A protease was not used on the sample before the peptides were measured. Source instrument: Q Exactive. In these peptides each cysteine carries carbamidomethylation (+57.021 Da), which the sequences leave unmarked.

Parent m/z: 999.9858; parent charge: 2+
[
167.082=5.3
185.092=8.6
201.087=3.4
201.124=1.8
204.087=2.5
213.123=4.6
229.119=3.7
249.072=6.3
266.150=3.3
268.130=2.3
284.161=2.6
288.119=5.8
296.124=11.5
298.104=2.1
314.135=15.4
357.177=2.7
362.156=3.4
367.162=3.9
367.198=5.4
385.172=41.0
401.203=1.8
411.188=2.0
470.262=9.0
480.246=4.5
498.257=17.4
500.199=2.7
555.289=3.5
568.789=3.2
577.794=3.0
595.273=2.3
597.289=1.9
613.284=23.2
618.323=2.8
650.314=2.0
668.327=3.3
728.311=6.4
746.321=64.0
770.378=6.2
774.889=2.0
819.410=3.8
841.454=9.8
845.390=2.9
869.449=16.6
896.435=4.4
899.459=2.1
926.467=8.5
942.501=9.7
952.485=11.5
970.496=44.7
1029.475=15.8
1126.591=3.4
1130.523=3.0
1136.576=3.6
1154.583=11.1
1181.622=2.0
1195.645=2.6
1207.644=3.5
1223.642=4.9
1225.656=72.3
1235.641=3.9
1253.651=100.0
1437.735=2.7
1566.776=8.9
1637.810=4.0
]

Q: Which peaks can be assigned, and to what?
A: {"PS-H2O internal": 167.082, "PS internal": 185.092, "EA internal": 201.087, "VT internal": 201.124, "LD internal": 229.119, "y2": 249.072, "PSV-H2O internal": 266.150, "PSV internal": 284.161, "SEA internal": 288.119, "PSE-H2O internal": 296.124, "PSE internal": 314.135, "y3": 362.156, "PSEA internal": 385.172, "SEAL internal": 401.203, "PSEAL internal": 498.257, "b5": 555.289, "b11-H2O^2": 568.789, "b11^2": 577.794, "PSVPSE internal": 597.289, "PSEALD internal": 613.284, "b12-H2O^2": 618.323, "y7-H2O": 728.311, "y7": 746.321, "b7": 770.378, "b15-H2O^2": 774.889, "b16^2": 819.410, "a8": 841.454, "y8": 845.390, "b8": 869.449, "a9": 942.501, "b9-H2O": 952.485, "b9": 970.496, "y10": 1029.475, "a11": 1126.591, "y11": 1130.523, "b11-H2O": 1136.576, "b11": 1154.583, "a12": 1225.656, "b12-H2O": 1235.641, "b12": 1253.651, "b14": 1437.735, "b15": 1566.776, "b16": 1637.810}

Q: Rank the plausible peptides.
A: APETRSQVTPSVPSEALDD
Match confidence: very strong, 99%

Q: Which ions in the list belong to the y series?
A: y2, y3, y7, y8, y10 and y11.

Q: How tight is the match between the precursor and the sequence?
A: The error is +1.4 ppm relative to the theoretical m/z of 999.9844.